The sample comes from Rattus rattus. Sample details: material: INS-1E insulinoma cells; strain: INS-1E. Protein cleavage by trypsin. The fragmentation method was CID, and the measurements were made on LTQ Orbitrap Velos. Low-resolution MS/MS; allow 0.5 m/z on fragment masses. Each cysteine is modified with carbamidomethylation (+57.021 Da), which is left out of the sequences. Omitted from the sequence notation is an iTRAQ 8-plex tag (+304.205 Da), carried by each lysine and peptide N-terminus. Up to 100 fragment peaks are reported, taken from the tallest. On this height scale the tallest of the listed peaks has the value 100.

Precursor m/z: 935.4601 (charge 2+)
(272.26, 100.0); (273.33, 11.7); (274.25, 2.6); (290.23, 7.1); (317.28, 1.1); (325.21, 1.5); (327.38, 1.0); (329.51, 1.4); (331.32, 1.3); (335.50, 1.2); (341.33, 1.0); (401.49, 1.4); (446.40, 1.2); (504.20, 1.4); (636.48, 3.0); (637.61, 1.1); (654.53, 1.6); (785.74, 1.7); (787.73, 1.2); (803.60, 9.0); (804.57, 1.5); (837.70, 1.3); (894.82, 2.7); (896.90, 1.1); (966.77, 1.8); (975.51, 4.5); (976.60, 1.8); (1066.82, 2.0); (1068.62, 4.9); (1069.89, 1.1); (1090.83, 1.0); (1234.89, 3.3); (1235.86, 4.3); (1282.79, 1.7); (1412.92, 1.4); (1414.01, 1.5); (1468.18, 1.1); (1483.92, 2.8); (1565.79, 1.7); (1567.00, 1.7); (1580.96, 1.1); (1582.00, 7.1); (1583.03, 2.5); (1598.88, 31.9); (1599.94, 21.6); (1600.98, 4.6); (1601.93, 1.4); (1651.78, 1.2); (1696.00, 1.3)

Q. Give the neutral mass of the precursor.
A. That works out to 1868.906 Da: (m/z − 1.00728) × 2.

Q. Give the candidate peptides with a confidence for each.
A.
1) ESDSNEFSVIADPR (98%)

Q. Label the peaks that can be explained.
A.
  272.26 y2 +PR
  1234.89 y11
  636.48 b3 +ESD
  1483.92 b11
  1598.88 b12 +D
  1582.00 b12-NH3
  637.61 b3 isotope
  1583.03 b12-NH3 isotope
  1599.94 b12 isotope

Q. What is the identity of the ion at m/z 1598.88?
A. What appears at m/z 1598.88 is b12, namely the first 12 residues (ESDSNEFSVIAD), charge 1+.